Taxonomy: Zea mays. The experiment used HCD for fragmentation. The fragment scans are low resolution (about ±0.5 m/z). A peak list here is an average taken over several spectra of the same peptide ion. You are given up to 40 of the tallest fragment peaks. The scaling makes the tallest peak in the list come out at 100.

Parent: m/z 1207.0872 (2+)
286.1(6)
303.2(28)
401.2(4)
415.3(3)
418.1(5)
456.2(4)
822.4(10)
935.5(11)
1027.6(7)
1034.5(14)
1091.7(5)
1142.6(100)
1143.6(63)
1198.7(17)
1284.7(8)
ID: EYGDSYVSVEHLVLGFAEDKR
Estimated confidence: 90%
PTMs: none
Chemical formula: C108H161N27O36
Share of listed intensity explained: 65%
Bond coverage: 7 of 20
Order not fixed by the main ion series: Y2-E10, H11-L12, G15-E18, K20-R21
Fragment ions: y2 303.2, y3 418.1, y7 822.4, y8 935.5, y9 1034.5, y11 1284.7, y20^2 1142.6, y2-17 286.1, y3-17 401.2